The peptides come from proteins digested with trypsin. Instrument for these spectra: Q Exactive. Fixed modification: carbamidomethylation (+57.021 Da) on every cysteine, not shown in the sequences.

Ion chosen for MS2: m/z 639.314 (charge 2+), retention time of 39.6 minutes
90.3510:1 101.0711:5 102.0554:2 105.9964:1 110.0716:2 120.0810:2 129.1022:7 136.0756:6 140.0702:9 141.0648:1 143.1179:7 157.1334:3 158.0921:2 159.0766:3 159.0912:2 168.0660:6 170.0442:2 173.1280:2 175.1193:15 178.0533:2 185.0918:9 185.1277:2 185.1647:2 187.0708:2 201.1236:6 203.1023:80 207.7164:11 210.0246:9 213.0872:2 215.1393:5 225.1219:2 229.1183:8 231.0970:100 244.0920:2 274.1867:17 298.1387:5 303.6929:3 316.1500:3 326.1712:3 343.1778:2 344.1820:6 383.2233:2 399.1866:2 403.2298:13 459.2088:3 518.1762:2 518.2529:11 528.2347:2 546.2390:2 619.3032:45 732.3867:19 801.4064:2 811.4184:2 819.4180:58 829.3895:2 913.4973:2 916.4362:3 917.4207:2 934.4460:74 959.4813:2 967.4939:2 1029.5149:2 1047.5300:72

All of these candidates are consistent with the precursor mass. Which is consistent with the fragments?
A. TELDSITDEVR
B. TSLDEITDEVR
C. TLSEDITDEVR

Choose A, TELDSITDEVR.

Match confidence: 0.99
Fragment ions:
m/z 175.1193: y1
m/z 274.1867: y2
m/z 403.2298: y3
m/z 518.2529: y4
m/z 619.3032: y5
m/z 732.3867: y6
m/z 819.4180: y7
m/z 934.4460: y8
m/z 1047.5300: y9
m/z 231.0970: b2
m/z 344.1820: b3
m/z 459.2088: b4
m/z 546.2390: b5
m/z 158.0921: y1-17
m/z 801.4064: y7-18
m/z 916.4362: y8-18
m/z 917.4207: y8-17
m/z 1029.5149: y9-18
m/z 213.0872: b2-18
m/z 326.1712: b3-18
m/z 203.1023: a2
m/z 173.1280: internal-SI-28
m/z 201.1236: internal-SI
m/z 215.1393: internal-IT
m/z 229.1183: internal-LD
m/z 298.1387: internal-LDS-18
m/z 316.1500: internal-LDS
m/z 102.0554: E immonium